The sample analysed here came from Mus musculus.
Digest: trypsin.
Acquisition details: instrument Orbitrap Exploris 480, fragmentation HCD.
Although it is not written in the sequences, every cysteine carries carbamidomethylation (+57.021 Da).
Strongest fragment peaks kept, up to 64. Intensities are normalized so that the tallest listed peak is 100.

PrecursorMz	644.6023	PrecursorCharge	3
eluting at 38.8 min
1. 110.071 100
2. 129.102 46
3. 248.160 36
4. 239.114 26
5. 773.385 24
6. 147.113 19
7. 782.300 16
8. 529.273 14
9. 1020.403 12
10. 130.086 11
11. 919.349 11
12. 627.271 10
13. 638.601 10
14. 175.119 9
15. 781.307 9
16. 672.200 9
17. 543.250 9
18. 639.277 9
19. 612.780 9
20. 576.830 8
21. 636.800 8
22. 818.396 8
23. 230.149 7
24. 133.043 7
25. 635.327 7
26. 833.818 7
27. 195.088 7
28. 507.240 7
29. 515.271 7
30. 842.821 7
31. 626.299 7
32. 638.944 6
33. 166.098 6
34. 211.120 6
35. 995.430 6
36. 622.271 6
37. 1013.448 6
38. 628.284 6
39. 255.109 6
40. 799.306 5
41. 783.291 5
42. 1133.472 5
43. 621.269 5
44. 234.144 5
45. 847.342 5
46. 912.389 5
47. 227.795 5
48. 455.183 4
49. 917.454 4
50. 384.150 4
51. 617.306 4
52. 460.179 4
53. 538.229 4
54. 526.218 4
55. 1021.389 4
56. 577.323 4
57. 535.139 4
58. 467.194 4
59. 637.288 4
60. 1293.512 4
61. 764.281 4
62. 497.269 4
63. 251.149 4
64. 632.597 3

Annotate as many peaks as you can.
147.113 is y1 +K, 248.160 is y2 +T, 507.240 is y5 +GSD, 622.271 is y6 +D, 782.300 is y7 +C, 919.349 is y8 +H, 460.179 is y8^2+, 1020.403 is y9 +T, 1133.472 is y10 +L, 1293.512 is y11 +C, 847.342 is y16^2+, 239.114 is b2 +HT, 467.194 is b5 +GNG, 538.229 is b6 +A, 639.277 is b7 +T, 799.306 is b8 +C, 912.389 is b9 +L, 1013.448 is b10 +T, 842.821 is b16^2+, 129.102 is y1-18, 130.086 is y1-17, 230.149 is y2-18, 764.281 is y7-18, 621.269 is b7-18, 781.307 is b8-18, 995.430 is b10-18, 833.818 is b16-18^2+, 211.120 is a2, 638.601 is precursor-18^3+, 110.071 is immonium H, 133.043 is immonium C(cam)

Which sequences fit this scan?
HTGNGATCLTHCDGSDTK (prob. 99%)

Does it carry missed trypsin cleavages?
None.

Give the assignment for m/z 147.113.
The ion at m/z 147.113 is y1, corresponding to the last residue (K), charge 1+.

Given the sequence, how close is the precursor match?
Error in ppm: -2.4 (calculated m/z 644.6039).

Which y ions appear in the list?
y1, y2, y5, y6, y7, y8, y9, y10, y11 and y16.